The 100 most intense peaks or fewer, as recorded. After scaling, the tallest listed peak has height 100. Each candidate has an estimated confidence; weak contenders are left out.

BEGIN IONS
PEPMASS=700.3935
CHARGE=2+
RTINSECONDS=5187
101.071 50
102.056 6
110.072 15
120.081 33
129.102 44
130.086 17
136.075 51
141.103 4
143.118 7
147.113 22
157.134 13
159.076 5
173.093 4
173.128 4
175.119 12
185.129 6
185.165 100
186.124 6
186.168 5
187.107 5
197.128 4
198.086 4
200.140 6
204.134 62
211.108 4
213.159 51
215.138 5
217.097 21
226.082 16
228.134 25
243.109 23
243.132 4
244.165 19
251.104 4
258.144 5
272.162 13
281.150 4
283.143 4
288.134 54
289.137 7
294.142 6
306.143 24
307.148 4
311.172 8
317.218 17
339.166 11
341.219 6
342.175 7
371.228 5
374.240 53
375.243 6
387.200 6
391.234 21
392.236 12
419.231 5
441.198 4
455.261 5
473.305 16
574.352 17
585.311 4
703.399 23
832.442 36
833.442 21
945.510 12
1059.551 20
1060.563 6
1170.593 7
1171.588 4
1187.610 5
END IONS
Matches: {"IVQNIEETVGIGK": "99%"}
Calculated monoisotopic mass: 1398.7718 Da
Error: +0.4 ppm
Intensity explained: 60%
Bond coverage: 11 of 12
From protein: Phospholipase D (LOC100784434, I1M5T2)
Position in protein: 31-43
Species: Glycine max
Precursor neutral mass: 1398.772 Da
Order taken from the database: I1-V2
Marked peaks: Imm-Q at 101.071; Imm-E at 102.056; y(1)-18 at 129.102; y(1)-17 at 130.086; y(1) at 147.113; a(2) at 185.165; y(2)-18 at 186.124; a(2) iso1 at 186.168; y(2)-17 at 187.107; int. VQ-28 at 200.140; y(2) at 204.134; b(2) at 213.159; int. IE-28 at 215.138; int. VQ at 228.134; int. QN at 243.109; int. IE at 243.132; int. TVG at 258.144; y(3) at 317.218; b(3) at 341.219; int. VQN at 342.175; int. TVGI at 371.228; y(4) at 374.240; y(4) iso1 at 375.243; b(4) at 455.261; y(5) at 473.305; y(6) at 574.352; y(11)-18^2 at 585.311; y(7) at 703.399; y(8) at 832.442; y(8) iso1 at 833.442; y(11)-17 at 1170.593; y(11)-17 iso1 at 1171.588

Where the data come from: The analysed material came from Glycine max. Conditions of this sample: material: leaf; setting: growth chamber, vermiculite; time: 28 days after planting. The enzyme used for digestion was trypsin. Recorded on Q Exactive HF.